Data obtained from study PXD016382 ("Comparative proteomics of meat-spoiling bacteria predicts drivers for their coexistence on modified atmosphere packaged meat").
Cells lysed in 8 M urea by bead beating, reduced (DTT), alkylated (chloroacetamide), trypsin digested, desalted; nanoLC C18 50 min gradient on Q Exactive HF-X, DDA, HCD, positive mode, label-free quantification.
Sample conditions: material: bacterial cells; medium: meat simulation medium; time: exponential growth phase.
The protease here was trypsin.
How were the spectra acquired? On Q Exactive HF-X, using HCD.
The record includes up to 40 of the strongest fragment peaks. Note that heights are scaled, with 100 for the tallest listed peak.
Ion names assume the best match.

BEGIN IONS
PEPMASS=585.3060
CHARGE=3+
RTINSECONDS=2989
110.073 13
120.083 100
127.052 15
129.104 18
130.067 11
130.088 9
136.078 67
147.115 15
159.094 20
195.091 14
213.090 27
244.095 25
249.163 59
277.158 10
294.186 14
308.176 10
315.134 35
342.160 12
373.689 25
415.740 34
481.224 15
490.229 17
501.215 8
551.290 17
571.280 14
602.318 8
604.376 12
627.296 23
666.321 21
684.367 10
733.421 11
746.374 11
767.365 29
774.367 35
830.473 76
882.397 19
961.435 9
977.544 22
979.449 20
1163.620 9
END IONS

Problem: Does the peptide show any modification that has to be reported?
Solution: No, there is none to report.

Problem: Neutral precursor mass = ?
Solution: The calculation (m/z − 1.00728) × 3 returns 1752.896 Da.

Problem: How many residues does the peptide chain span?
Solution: It has 14 residues.

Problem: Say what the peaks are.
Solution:
120.083  Imm-F
129.104  y1-18
130.088  y1-17
136.078  Imm-Y
147.115  y1
159.094  Imm-W
244.095  internal NE
249.163  a2
277.158  b2
315.134  internal NEA
415.740  y7^2
501.215  internal NEAW
571.280  internal PETDK
604.376  y5
684.367  internal PETDKI
733.421  y6
830.473  y7
977.544  y8
1163.620  y9

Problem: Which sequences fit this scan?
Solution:
1. YINEAWFPETDKIK	very strong, 99%

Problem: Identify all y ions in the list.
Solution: y1, y5, y6, y7, y8 and y9.

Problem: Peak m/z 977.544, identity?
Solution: The peak at m/z 977.544 comes from y8, that is, the last 8 residues (FPETDKIK), charge 1+.

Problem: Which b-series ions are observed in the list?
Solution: b2.